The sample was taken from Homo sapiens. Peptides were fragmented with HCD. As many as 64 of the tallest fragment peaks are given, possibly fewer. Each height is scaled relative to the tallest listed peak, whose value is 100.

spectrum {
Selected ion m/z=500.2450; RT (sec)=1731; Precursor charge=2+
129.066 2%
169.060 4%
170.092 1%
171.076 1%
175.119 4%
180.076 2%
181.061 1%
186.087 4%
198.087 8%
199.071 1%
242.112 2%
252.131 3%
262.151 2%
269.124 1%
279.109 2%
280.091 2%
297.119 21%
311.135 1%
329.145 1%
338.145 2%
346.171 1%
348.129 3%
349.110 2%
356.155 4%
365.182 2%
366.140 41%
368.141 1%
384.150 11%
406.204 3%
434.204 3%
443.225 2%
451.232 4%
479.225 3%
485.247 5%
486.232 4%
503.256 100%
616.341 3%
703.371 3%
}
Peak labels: [(175.12, "y1"), (262.15, "y2"), (406.20, "y4"), (503.26, "y5"), (252.13, "y5(2+)"), (616.34, "y6"), (703.37, "y7"), (169.06, "b2"), (297.12, "b3"), (384.15, "b4"), (485.25, "y5-18"), (486.23, "y5-17"), (279.11, "b3-18"), (280.09, "b3-17"), (366.14, "b4-18"), (479.23, "b5-18"), (269.12, "a3"), (356.16, "a4"), (186.09, "int. GQ"), (242.11, "int. PGS"), (329.15, "int. PGSS")]
Leading candidate: [Gln->pyro-Glu]-QGQSLPGSSR, 99%
Mods: cyclisation to pyroglutamate on the N-terminus
Elemental formula: C40H66N14O16
Calculated monoisotopic mass: 998.4781 Da
Intensity explained: 86%
Backbone bonds with an ion: 7 of 9
From protein: RNA polymerase II elongation factor ELL3 (ELL3, Q9HB65)
Protein's organism: Homo sapiens
Measured neutral mass: 998.475 Da